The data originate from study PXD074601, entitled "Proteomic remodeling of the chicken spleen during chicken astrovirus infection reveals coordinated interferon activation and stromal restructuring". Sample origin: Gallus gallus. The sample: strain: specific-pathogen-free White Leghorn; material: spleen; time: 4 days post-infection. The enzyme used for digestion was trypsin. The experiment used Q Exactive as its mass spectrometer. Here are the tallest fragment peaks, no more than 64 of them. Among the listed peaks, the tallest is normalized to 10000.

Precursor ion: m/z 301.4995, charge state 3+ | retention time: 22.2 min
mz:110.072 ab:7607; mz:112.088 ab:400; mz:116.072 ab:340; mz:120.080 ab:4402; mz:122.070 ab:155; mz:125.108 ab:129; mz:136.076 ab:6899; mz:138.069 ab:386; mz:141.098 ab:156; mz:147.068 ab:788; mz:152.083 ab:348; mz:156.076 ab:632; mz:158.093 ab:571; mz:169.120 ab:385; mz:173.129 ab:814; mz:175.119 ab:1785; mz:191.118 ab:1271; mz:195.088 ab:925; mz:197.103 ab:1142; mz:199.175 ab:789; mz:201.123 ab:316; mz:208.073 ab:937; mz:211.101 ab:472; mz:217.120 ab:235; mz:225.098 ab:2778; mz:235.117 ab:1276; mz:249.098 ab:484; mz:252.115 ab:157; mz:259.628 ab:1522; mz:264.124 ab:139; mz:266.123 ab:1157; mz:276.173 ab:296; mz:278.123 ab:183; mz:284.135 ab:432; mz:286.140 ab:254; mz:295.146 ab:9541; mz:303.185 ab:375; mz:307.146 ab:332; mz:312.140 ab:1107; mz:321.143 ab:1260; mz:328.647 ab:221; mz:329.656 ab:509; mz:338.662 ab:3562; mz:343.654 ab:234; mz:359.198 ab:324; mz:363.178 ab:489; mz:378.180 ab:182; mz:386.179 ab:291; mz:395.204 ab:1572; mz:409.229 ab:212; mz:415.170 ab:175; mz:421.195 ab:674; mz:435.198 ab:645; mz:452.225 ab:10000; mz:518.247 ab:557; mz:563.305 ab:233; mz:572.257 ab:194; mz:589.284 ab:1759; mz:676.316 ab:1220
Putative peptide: ILSHGGYR (very strong, 99%)
Modifications: none
Calculated mass: 901.4770 Da
Backbone bonds with an ion: 5 of 7
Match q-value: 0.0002
Protein match: Interleukin enhancer binding factor 2 (ILF2, A0A8V1A7Y0)
Residues: 417-424
Taxon: Gallus gallus
Observed mass: 901.477 Da
Order not shown by the fragments: G6-Y7
Matched peaks:
mz:110.072 ab:7607 "Imm-H"; mz:112.088 ab:400 "Imm-R-NH3"; mz:116.072 ab:340 "none"; mz:120.080 ab:4402 "none"; mz:122.070 ab:155 "none"; mz:125.108 ab:129 "none"; mz:136.076 ab:6899 "Imm-Y"; mz:138.069 ab:386 "none"; mz:141.098 ab:156 "none"; mz:147.068 ab:788 "none"; mz:152.083 ab:348 "none"; mz:156.076 ab:632 "none"; mz:158.093 ab:571 "y1-NH3"; mz:169.120 ab:385 "none"; mz:173.129 ab:814 "internal LS-CO"; mz:175.119 ab:1785 "y1"; mz:191.118 ab:1271 "none"; mz:195.088 ab:925 "internal HG"; mz:197.103 ab:1142 "internal SH-CO"; mz:199.175 ab:789 "none"; mz:201.123 ab:316 "internal LS"; mz:208.073 ab:937 "none"; mz:211.101 ab:472 "none"; mz:217.120 ab:235 "none"; mz:225.098 ab:2778 "internal SH"; mz:235.117 ab:1276 "none"; mz:249.098 ab:484 "none"; mz:252.115 ab:157 "none"; mz:259.628 ab:1522 "none"; mz:264.124 ab:139 "none"; mz:266.123 ab:1157 "none"; mz:276.173 ab:296 "none"; mz:278.123 ab:183 "none"; mz:284.135 ab:432 "none"; mz:286.140 ab:254 "none"; mz:295.146 ab:9541 "y5++"; mz:303.185 ab:375 "none"; mz:307.146 ab:332 "none"; mz:312.140 ab:1107 "none"; mz:321.143 ab:1260 "none"; mz:328.647 ab:221 "none"; mz:329.656 ab:509 "y6-H2O++"; mz:338.662 ab:3562 "y6++"; mz:343.654 ab:234 "none"; mz:359.198 ab:324 "none"; mz:363.178 ab:489 "none"; mz:378.180 ab:182 "y3-NH3"; mz:386.179 ab:291 "none"; mz:395.204 ab:1572 "y3"; mz:409.229 ab:212 "none"; mz:415.170 ab:175 "internal HGGY"; mz:421.195 ab:674 "none"; mz:435.198 ab:645 "y4-NH3"; mz:452.225 ab:10000 "y4"; mz:518.247 ab:557 "none"; mz:563.305 ab:233 "none"; mz:572.257 ab:194 "y5-NH3"; mz:589.284 ab:1759 "y5"; mz:676.316 ab:1220 "y6"